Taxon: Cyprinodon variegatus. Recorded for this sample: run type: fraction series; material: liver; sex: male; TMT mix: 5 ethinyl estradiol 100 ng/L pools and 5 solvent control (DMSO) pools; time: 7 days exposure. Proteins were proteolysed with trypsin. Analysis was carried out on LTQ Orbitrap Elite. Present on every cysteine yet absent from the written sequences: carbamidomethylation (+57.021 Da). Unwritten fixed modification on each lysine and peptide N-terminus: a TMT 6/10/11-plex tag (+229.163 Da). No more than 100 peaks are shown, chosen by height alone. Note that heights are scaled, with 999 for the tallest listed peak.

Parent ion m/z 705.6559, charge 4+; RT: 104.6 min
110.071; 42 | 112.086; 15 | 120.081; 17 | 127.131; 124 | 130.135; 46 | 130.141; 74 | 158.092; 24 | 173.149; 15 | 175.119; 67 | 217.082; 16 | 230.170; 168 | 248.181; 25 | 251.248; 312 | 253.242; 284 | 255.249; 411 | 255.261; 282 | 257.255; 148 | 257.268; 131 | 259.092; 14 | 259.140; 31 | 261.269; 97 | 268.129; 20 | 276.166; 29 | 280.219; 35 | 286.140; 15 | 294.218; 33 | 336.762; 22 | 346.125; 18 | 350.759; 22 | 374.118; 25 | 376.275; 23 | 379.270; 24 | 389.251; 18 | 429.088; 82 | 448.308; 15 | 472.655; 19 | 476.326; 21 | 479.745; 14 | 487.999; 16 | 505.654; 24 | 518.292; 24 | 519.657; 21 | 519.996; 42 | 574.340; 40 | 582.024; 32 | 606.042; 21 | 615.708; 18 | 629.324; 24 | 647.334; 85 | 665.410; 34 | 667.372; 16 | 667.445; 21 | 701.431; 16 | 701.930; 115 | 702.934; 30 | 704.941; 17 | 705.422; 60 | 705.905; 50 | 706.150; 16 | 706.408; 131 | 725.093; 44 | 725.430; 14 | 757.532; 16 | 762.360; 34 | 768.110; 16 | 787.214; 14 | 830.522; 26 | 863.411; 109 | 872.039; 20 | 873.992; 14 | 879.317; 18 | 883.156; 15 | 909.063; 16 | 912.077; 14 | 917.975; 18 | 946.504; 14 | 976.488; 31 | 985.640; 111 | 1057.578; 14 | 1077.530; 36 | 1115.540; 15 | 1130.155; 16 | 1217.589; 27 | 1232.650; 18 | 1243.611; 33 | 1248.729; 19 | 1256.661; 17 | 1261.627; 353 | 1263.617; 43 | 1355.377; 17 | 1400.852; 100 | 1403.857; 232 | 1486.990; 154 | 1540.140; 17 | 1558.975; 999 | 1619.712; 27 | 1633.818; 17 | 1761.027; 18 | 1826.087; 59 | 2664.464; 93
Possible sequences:
  KLGIDKTDPSTLTDEEITR (prob. 0.99)
Modifications: only the fixed ones
Precursor error: +1.7 ppm
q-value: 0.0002
Peak identities:
175.119: y1
276.166: y2
389.251: y3
518.292: y4
647.334: y5
762.360: y6
863.411: y7
976.488: y8
1077.530: y9
1261.627: y11
917.975: y14++
294.218: b1++
350.759: b2++
757.532: b3
379.270: b3++
985.640: b5
448.308: b6+++
1558.975: b8
872.039: b10++
725.093: b14+++
768.110: b15+++
158.092: y1-NH3
259.140: y2-NH3
629.324: y5-H2O
479.745: y8-H2O++
1243.611: y11-H2O
1826.087: b11-H2O
286.140: int. GID
346.125: int. TDE
374.118: int. DEE
574.340: int. DKT
112.086: imm. R-NH3
230.170: cleaved tag
127.131: tag reporter
130.135: tag reporter
130.141: tag reporter
725.430: b14+++ isotope